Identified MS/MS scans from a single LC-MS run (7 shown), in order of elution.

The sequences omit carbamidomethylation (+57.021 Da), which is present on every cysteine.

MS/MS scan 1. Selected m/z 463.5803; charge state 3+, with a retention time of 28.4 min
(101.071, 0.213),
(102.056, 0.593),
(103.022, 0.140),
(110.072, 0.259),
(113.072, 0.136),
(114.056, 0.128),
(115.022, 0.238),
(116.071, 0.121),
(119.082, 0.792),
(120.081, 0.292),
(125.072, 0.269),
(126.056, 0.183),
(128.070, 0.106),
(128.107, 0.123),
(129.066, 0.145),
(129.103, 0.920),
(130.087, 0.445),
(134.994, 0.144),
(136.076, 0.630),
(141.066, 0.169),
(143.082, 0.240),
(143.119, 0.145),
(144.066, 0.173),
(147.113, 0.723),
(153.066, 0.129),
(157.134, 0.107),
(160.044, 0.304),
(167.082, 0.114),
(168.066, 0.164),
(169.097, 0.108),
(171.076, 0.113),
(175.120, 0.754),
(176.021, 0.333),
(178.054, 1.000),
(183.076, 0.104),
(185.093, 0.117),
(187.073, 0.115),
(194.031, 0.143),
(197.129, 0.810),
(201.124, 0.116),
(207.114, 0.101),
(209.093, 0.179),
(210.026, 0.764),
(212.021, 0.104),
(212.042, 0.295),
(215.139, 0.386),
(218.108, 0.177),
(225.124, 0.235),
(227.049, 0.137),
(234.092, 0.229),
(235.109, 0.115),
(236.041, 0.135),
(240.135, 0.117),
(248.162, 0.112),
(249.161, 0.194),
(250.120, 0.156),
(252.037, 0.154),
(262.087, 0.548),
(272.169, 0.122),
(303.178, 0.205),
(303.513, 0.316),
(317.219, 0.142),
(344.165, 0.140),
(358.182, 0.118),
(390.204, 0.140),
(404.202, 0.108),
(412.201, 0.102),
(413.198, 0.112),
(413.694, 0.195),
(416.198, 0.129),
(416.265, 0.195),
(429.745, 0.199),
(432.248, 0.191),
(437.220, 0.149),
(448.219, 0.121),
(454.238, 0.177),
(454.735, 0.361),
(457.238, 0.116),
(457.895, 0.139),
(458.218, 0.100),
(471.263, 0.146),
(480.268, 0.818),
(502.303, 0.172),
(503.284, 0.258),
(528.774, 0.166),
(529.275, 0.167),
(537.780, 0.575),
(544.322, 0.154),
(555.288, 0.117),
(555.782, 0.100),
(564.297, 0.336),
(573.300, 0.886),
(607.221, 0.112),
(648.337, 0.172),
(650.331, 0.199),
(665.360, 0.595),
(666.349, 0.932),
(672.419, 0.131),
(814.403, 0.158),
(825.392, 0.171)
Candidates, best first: {"ELADTGEKQIQR isolated at M+1": "99%"}
PTMs: none | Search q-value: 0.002 | Order taken from the database: E1-L2, G6-E7
What each peak is:
573.300 → y10(2+)
480.268 → y8(2+)
175.120 → y1
102.056 → a1
537.780 → y9(2+)
215.139 → a2
564.297 → y10-H2O(2+)
225.124 → b2-H2O
101.071 → imm(Q)
303.178 → y2
429.745 → y7(2+)
416.265 → y3
529.275 → y9-H2O(2+) iso1
528.774 → y9-H2O(2+)
544.322 → y4
471.263 → y8-H2O(2+)
672.419 → y5
457.238 → parent-H2O(3+)

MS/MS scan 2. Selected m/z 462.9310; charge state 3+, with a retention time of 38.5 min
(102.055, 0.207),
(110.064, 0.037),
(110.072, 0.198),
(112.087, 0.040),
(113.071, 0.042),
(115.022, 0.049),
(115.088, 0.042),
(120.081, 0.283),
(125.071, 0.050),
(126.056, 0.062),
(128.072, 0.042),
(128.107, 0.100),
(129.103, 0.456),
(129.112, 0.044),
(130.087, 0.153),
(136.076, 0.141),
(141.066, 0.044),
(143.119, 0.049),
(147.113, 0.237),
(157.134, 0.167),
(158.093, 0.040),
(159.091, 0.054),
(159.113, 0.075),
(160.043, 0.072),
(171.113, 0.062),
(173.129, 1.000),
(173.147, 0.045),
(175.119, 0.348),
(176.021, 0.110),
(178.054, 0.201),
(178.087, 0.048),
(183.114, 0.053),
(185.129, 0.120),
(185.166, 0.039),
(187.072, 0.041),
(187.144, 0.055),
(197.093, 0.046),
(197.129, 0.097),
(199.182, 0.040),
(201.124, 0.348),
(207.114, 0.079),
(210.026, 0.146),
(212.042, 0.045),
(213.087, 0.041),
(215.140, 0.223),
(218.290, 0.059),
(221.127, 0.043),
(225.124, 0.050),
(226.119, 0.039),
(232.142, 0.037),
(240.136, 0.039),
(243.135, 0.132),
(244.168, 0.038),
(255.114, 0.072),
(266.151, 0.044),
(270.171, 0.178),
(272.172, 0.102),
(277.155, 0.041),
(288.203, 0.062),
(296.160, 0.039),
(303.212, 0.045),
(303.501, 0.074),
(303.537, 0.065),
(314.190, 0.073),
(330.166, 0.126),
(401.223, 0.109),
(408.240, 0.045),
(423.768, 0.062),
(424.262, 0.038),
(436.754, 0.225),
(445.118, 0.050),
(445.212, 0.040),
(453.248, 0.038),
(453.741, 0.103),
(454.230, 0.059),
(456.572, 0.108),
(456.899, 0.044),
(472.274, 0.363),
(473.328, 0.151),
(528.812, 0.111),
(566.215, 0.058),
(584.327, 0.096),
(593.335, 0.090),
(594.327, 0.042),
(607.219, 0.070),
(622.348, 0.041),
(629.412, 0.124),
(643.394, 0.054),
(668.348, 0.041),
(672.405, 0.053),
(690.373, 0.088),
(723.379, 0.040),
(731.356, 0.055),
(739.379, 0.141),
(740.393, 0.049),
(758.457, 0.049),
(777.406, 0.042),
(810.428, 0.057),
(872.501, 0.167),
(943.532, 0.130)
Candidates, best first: {"SIELAGGEGVAVKR isolated at M+1": "99%"}
PTMs: none | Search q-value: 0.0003 | Order taken from the database: S1-I2, G9-V10, A11-V12
What each peak is:
173.129 → a2
472.274 → y10(2+)
175.119 → y1
201.124 → b2
436.754 → y9(2+)
102.055 → imm(E)
872.501 → y9
473.328 → y4
943.532 → y10
330.166 → b3
629.412 → y6
528.812 → y11(2+)
584.327 → y12-H2O(2+)
593.335 → y12(2+)
183.114 → b2-H2O
758.457 → y7
408.240 → y8(2+)
303.212 → y2
129.112 → imm(R)
158.093 → y1-NH3
112.087 → imm(R-NH3)

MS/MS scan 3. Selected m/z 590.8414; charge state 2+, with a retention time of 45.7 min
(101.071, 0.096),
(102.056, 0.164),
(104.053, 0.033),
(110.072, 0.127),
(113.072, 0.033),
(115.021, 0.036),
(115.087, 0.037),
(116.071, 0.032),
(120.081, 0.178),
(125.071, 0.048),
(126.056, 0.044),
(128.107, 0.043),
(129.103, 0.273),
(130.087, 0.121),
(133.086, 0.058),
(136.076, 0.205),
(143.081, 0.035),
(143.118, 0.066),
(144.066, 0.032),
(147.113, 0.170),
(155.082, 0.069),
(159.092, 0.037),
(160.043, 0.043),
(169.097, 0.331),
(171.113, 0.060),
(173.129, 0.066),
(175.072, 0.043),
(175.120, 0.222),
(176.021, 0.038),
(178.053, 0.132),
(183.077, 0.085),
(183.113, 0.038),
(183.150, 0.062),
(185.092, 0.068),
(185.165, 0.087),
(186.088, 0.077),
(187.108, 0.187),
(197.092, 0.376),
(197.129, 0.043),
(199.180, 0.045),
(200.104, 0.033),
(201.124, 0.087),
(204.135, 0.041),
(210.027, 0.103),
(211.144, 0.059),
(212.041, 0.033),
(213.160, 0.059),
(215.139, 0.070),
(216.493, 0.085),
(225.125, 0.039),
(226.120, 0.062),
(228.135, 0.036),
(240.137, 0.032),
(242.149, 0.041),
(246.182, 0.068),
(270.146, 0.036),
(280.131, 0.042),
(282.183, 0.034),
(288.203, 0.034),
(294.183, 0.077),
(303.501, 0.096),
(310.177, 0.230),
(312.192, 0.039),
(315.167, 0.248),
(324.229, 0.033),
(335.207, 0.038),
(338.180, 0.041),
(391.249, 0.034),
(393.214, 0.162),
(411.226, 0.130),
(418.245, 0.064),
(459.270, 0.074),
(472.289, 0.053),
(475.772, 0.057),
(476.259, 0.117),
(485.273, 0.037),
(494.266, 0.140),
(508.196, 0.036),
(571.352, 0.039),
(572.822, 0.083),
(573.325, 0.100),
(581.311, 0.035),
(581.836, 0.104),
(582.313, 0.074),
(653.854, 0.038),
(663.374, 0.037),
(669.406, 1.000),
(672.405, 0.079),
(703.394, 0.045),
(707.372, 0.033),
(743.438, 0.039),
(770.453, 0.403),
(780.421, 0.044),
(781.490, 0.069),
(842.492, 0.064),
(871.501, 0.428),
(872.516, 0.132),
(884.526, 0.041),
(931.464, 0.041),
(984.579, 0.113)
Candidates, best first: {"(ac)-GPLTTPIGGGIR": "85%"}
PTMs: acetylation on the N-terminus | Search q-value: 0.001 | Order taken from the database: G1-P2, P6-I7
What each peak is:
669.406 → y7
871.501 → y9
770.453 → y8
197.092 → b2
169.097 → a2
310.177 → b3
175.120 → y1
393.214 → b4-H2O
494.266 → b5-H2O
411.226 → b4
984.579 → y10
581.836 → parent-H2O(2+)
294.183 → internal PLT-H2O
459.270 → y5
215.139 → internal LT
143.118 → internal IG-CO
183.150 → internal PL-CO
171.113 → internal IG
211.144 → internal PL
197.129 → internal LT-H2O
312.192 → internal PLT
335.207 → y7(2+)
228.135 → internal IGG
282.183 → a3
288.203 → y2

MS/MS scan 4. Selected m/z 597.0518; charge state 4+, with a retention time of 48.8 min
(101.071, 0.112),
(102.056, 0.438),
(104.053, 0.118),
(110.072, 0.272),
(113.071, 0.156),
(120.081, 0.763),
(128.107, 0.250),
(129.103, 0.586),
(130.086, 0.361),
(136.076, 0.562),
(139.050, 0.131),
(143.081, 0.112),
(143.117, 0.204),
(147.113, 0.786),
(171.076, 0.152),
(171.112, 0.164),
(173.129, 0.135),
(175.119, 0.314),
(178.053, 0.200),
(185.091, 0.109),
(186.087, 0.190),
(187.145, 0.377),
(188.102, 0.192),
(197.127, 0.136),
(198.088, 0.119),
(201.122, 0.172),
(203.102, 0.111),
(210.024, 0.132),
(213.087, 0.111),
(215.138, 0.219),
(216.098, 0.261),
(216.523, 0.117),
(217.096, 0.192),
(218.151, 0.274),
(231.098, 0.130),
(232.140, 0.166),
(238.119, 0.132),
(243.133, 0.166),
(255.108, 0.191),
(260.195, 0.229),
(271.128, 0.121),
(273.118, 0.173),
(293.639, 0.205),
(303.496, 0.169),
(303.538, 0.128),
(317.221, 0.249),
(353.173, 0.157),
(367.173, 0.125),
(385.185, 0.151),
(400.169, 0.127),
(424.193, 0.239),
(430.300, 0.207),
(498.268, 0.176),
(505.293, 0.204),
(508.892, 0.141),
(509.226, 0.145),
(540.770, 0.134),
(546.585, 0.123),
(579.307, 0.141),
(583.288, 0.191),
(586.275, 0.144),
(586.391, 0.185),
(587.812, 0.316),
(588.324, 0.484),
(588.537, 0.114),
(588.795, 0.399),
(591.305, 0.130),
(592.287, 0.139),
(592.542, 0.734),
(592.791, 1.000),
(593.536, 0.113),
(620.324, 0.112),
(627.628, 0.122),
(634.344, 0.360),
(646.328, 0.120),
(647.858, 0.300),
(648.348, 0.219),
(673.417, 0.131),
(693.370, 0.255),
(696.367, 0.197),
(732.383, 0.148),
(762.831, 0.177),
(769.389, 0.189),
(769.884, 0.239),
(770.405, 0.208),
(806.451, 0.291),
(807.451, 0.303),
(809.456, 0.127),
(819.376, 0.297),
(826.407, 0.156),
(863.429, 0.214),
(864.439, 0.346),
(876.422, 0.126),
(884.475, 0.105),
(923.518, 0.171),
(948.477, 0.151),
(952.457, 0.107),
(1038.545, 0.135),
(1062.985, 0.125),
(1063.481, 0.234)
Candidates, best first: {"HRYEFNNEYRDLIESTGLK isolated at M+1": "99%"}
PTMs: none | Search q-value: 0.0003 | Order taken from the database: H1-E4, N7-E8, Y9-D11, S15-T16
What each peak is:
592.791 → parent-NH3(4+) iso1
147.113 → y1
120.081 → imm(F)
592.542 → parent-NH3(4+)
129.103 → y1-H2O
136.076 → imm(Y)
102.056 → imm(E)
130.086 → y1-NH3
634.344 → y6
647.858 → y11(2+)
819.376 → b12(2+)
110.072 → imm(H)
317.221 → y3
769.884 → y13(2+) iso1
424.193 → b6(2+)
1063.481 → b17(2+) iso1
260.195 → y2
293.639 → b4(2+)
505.293 → y5
769.389 → y13(2+)
762.831 → b11(2+)
201.122 → y4-NH3(2+)
826.407 → y14(2+)
509.226 → b11(3+) iso1
586.275 → b4
508.892 → b11(3+)
592.287 → parent-H2O(4+)
1062.985 → b17(2+)
367.173 → b5(2+)
546.585 → b12(3+)

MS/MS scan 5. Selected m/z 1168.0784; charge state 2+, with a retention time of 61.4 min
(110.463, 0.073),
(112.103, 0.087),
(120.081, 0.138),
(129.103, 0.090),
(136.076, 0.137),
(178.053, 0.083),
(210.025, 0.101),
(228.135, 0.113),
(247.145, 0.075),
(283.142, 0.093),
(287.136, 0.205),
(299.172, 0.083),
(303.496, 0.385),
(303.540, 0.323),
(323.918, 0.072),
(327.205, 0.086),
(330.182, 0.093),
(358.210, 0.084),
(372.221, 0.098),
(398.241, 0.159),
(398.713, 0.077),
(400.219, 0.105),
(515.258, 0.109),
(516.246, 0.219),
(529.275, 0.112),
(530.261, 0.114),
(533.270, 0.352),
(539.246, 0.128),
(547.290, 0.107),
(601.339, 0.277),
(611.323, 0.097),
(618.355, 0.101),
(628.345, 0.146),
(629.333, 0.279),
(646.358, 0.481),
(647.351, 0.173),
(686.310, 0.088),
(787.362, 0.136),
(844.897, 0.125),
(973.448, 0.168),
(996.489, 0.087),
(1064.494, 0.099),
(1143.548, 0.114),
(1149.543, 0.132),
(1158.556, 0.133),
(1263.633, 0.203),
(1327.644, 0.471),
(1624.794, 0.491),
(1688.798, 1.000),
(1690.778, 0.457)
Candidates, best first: {"VFTANIPTYPSGLWTFTM(ox)GSK isolated at M+1": "90%"}
PTMs: oxidation on M18 | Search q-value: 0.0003 | Order taken from the database: V1-F2, T3-N5, P7-Y9, P10-S11, G12-L13, T17-K21
What each peak is:
1688.798 → y15
1624.794 → y15-CH4SO
646.358 → b6
1327.644 → y12
533.270 → b5
629.333 → b6-NH3
516.246 → b5-NH3
287.136 → internal TAN
1263.633 → y12-CH4SO
973.448 → y8
628.345 → b6-H2O
120.081 → imm(F)
136.076 → imm(Y)
787.362 → y7
1158.556 → parent-H2O(2+)
539.246 → y5
844.897 → y15(2+)
1143.548 → y10
228.135 → internal NI
515.258 → b5-H2O
400.219 → internal TANI
618.355 → a6
330.182 → b3-H2O
129.103 → y1-H2O
686.310 → y6
299.172 → internal ANI
247.145 → b2

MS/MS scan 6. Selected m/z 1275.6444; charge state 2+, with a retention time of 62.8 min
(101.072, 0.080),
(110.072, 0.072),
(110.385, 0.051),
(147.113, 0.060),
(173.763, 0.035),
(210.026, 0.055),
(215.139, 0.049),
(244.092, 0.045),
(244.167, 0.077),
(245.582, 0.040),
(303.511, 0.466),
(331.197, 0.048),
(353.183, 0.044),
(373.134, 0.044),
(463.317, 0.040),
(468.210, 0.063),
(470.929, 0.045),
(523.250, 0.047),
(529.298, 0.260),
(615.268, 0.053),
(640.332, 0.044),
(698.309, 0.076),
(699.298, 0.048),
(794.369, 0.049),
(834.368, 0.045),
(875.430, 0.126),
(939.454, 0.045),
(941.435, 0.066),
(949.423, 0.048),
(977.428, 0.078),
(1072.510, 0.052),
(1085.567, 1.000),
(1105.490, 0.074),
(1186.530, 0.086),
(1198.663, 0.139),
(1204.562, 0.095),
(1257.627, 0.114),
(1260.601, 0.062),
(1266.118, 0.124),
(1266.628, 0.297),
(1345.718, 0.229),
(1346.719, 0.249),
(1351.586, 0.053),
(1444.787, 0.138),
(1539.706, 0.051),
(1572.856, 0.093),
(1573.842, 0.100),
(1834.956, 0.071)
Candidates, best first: {"ELQDETGGFQVFIPLSMQPTSPK isolated at M+1": "99%"}
PTMs: none | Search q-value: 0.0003 | Order taken from the database: E1-E5, T6-F9, P14-L15, S16-Q18, P19-T20
What each peak is:
1085.567 → y10
1266.628 → parent-NH3(2+)
529.298 → y5
1346.719 → y12 iso1
1345.718 → y12
1198.663 → y11
1444.787 → y13
875.430 → y8
1266.118 → parent-H2O(2+)
1204.562 → b11
1572.856 → y14
1186.530 → b11-H2O
101.072 → imm(Q)
977.428 → b9
244.167 → y2
698.309 → b6-H2O
1105.490 → b10
468.210 → b4-H2O
147.113 → y1
615.268 → b5
215.139 → a2
331.197 → y3
244.092 → internal QD
353.183 → b3-H2O
373.134 → internal QDE
640.332 → y6-NH3

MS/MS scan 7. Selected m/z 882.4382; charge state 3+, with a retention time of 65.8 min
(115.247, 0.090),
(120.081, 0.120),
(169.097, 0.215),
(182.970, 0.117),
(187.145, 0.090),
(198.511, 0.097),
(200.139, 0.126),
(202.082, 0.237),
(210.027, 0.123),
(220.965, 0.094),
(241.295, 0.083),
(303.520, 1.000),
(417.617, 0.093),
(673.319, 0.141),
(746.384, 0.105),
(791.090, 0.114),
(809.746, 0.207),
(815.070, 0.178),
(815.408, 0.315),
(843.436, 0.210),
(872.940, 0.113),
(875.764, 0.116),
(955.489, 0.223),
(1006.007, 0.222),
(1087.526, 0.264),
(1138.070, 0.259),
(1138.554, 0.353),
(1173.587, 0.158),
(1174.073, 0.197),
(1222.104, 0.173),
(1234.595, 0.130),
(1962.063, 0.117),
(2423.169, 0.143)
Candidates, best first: {"SNPATYTGVFDDIRDVFAITNEAK isolated at M+1": "90%"}
PTMs: none | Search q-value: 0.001 | Order taken from the database: S1-N2, G8-D11, D12-K24
What each peak is:
815.408 → y22(3+) iso1
1087.526 → y19(2+)
1138.070 → y20(2+)
202.082 → b2
955.489 → y17(2+)
1006.007 → y18(2+)
815.070 → y22(3+)
1222.104 → y22(2+)
1173.587 → y21(2+)
200.139 → y2-H2O
120.081 → imm(F)
746.384 → y13(2+)

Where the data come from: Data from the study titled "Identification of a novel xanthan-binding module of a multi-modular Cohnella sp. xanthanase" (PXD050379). The sample material stems from Cohnella sp. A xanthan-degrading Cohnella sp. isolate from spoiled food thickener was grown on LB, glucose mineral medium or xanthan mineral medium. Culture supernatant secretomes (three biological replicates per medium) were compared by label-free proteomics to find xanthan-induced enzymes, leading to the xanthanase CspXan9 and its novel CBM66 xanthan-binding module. Recorded for this sample: strain: 56 VKM B-36720; genome: JAZDQE000000000; material: culture supernatant (secretome); extract: in-gel tryptic digest. Protein cleavage by trypsin. MS instrument: Q Exactive HF | fragmentation: HCD.